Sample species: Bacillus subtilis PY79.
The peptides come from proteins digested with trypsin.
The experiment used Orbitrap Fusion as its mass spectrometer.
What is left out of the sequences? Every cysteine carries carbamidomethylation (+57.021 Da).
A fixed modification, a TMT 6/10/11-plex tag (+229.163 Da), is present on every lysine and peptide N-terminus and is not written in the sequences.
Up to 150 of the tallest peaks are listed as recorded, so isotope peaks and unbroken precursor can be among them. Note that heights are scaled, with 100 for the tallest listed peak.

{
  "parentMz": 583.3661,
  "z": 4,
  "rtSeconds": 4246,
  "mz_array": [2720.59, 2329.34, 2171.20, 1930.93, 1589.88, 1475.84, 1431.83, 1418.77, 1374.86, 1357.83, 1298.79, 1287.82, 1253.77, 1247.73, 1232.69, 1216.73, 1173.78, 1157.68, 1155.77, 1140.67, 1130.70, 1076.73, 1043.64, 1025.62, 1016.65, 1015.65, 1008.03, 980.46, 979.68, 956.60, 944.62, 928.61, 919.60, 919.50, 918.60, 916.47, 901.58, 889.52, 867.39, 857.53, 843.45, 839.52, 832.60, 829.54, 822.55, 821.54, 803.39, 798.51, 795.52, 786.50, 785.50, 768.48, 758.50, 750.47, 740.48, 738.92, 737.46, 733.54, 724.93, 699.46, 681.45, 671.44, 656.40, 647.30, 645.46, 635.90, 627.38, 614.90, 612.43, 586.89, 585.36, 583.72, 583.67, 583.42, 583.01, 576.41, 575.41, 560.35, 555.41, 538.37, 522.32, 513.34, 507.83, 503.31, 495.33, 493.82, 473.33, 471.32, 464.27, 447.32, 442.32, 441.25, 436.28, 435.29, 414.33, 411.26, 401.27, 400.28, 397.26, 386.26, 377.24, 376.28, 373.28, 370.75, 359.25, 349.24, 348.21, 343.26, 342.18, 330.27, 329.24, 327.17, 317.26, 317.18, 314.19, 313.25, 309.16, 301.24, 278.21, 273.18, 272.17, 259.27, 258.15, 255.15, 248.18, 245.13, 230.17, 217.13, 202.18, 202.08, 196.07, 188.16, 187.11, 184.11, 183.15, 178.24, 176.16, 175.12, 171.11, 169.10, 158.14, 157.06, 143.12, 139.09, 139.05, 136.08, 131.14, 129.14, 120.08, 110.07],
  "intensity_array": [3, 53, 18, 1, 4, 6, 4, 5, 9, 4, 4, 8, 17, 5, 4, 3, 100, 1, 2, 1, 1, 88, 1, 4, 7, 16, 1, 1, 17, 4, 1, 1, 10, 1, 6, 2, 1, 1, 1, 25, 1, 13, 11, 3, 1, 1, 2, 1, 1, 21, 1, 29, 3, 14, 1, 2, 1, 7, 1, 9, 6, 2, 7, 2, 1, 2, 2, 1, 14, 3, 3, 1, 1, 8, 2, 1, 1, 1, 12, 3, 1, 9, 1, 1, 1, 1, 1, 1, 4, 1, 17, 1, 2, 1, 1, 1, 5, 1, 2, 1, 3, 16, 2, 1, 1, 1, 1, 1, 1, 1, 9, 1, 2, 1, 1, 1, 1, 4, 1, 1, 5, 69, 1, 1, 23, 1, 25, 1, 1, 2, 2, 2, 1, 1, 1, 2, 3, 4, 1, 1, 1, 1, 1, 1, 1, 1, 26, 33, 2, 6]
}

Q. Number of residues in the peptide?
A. The peptide is 16 residues long.

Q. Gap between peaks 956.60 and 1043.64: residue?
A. They sit 87.04 apart, and that matches serine (S) (residue mass 87.03).

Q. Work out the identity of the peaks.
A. 120.08 imm(F), 129.14 tag reporter, 131.14 tag reporter, 143.12 LG-28 internal, 169.10 VS-18 internal, 171.11 LG internal, 187.11 VS internal, 202.08 SN internal, 217.13 PF-28 internal, 230.17 whole tag, 245.13 PF internal, 258.15 LGS internal, 278.21 y3^3+, 301.24 a1, 309.16 NPP internal, 329.24 b1, 342.18 PPF internal, 359.25 y1-17, 376.28 y1, 414.33 a2, 441.25 PPFV internal, 442.32 b2, 555.41 b3, 612.43 b4, 635.90 y7-17^2+, 681.45 b5-18, 699.46 b5, 733.54 y2, 737.46 y9^2+, 758.50 a6, 768.48 b6-18, 786.50 b6, 798.51 PPFVK internal, 829.54 a7, 832.60 y3, 839.52 b7-18, 857.53 b7, 928.61 a8, 956.60 b8, 979.68 y4, 1025.62 b9-18, 1043.64 b9, 1076.73 y5, 1157.68 b10, 1173.78 y6, 1287.82 y7, 1357.83 y8-17, 1374.86 y8

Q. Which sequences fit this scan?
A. VILGSSAVSNPPFVKK (0.99)

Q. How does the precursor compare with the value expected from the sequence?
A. Computed m/z 583.3658, giving +0.5 ppm error.

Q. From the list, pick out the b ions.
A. b1, b2, b3, b4, b5, b6, b7, b8, b9 and b10.

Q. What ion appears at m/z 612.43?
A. Assignment for m/z 612.43: b4, i.e. the first 4 residues (VILG), charge 1+.

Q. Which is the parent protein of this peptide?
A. 1-(5-phosphoribosyl)-5-[(5-phosphoribosylamino)methylideneamino] imidazole-4-carboxamide isomerase (hisA, O35006), residues 103 to 118.